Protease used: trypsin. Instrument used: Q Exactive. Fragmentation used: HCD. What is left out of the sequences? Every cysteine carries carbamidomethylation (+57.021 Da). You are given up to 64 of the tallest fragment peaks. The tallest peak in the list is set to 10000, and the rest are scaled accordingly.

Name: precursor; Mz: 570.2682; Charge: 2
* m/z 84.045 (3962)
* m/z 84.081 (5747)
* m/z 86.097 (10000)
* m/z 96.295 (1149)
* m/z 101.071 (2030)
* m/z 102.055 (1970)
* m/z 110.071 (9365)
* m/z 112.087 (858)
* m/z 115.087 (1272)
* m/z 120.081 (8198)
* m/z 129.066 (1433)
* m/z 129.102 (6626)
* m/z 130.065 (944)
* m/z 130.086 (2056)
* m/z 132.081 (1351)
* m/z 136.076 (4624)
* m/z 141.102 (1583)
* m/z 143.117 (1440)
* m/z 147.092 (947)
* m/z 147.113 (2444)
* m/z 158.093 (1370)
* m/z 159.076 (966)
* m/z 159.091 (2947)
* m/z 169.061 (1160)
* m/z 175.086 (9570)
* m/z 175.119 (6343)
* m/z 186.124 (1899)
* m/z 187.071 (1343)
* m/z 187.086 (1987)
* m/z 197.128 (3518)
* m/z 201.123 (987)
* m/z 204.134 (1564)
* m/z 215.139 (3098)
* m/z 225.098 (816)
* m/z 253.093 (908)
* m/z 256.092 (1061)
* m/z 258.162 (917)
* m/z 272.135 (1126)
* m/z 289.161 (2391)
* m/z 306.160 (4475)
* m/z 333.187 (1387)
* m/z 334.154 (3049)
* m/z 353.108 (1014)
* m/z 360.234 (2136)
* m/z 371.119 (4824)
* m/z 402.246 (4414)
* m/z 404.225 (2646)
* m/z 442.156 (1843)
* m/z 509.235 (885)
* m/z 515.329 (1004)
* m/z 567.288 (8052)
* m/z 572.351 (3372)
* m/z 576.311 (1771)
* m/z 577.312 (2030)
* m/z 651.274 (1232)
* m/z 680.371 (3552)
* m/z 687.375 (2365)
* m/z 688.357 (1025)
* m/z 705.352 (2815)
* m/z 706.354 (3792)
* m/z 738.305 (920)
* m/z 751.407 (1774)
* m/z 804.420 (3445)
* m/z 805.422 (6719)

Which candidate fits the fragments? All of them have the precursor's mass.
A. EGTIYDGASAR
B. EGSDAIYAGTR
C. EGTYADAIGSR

Candidate B, EGSDAIYAGTR.

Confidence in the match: secure, 99%
Interpreted peaks:
175.12,y1
333.19,y3
404.23,y4
567.29,y5
680.37,y6
751.41,y7
187.07,b2
158.09,y1-NH3
169.06,b2-H2O
256.09,b3-H2O
371.12,b4-H2O
442.16,b5-H2O
102.06,a1
159.08,a2
84.05,E-H2O immonium
86.10,L/I immonium
112.09,R-NH3 immonium
136.08,Y immonium